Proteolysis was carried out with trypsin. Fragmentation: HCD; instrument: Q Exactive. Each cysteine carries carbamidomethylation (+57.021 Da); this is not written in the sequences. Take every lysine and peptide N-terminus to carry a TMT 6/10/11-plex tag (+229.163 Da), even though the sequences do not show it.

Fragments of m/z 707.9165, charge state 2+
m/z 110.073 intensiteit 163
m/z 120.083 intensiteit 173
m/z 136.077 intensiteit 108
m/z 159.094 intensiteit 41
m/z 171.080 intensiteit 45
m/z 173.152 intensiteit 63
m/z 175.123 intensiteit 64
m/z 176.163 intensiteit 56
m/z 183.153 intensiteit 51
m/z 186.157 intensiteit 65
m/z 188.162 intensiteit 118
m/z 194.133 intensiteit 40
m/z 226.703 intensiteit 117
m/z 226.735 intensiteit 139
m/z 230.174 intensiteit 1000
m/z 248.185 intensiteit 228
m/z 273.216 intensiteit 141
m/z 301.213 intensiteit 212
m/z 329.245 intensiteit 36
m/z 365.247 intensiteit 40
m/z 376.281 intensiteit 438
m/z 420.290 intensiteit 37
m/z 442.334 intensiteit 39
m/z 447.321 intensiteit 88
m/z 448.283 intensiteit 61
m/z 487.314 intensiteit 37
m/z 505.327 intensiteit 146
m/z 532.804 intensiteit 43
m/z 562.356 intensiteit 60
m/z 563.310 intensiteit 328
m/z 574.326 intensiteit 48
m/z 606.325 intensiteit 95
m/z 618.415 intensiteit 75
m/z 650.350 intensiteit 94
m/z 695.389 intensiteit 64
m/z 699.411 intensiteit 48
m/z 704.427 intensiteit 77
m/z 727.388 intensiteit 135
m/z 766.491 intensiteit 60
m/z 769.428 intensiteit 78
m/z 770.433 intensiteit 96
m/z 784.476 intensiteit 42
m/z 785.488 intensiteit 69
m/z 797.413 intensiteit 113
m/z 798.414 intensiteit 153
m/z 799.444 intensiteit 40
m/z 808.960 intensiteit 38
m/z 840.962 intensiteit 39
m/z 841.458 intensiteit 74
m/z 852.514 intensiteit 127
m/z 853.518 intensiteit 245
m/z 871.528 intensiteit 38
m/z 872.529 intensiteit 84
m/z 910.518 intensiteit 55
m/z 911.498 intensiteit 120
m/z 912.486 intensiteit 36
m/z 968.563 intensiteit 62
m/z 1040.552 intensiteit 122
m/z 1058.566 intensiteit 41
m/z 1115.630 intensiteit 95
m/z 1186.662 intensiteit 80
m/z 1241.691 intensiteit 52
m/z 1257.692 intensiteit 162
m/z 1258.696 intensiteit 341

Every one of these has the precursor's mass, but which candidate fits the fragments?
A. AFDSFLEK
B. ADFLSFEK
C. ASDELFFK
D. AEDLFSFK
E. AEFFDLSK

A: AFDSFLEK. Count the b and y ions that match: 10 for A, 6 for B, 2 for C, 2 for D and 2 for E.

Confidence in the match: 0.99
Interpreted peaks: 120.08 imm F; 230.17 intact tag; 273.22 a1; 301.21 b1; 376.28 y1; 420.29 a2; 448.28 b2; 487.31 y2-H2O; 505.33 y2; 563.31 b3; 618.42 y3; 650.35 b4; 699.41 precursor-NH3++; 769.43 a5; 797.41 b5; 852.51 y5; 910.52 b6